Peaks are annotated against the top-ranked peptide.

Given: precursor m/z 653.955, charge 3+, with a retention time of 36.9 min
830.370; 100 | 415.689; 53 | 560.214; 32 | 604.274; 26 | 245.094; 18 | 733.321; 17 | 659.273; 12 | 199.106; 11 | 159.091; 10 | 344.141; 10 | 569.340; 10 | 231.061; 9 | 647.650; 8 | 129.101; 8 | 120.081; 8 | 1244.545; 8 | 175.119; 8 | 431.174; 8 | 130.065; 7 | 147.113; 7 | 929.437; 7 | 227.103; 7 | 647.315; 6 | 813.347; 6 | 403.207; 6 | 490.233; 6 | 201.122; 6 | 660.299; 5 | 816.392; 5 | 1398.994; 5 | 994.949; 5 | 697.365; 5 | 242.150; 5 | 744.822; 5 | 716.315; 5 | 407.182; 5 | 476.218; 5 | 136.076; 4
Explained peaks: {"y(1) +R": 175.119, "y(4) +NGG": 403.207, "y(5) +S": 490.233, "y(6) +N": 604.274, "y(7) +E": 733.321, "y(8) +P": 830.370, "y(8)^2": 415.689, "y(9) +V": 929.437, "y(11) +WE": 1244.545, "y(13)^2 +PM[+15.9949]": 744.822, "b(2) +DD": 231.061, "b(3) +I": 344.141, "y(8)-17": 813.347, "y(8)-17^2": 407.182, "int(PE-28)": 199.106, "int(PE)": 227.103, "int(IQ)": 242.150, "int(PM[+15.9949])": 245.094, "int(PM[+15.9949]W)": 431.174, "int(PM[+15.9949]WE)": 560.214, "Imm-W": 159.091}
Putative IDs: {"DDIQPM[+15.9949]WEVPENSNGGR": "99%"}
Chemical formula: C81H122N24O31S
Monoisotopic mass: 1958.8429 Da
Protein match: Eukaryotic translation initiation factor 4E-1 (ife-1, O45551)

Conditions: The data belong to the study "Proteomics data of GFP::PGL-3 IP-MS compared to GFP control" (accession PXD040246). Source organism: Caenorhabditis elegans. The sample: material: embryos; treatment: heat stress (26 °C); extract: GFP-Trap immunoprecipitation. Protein digestion was performed with trypsin. Spectra were recorded on Orbitrap Exploris 480 using HCD fragmentation.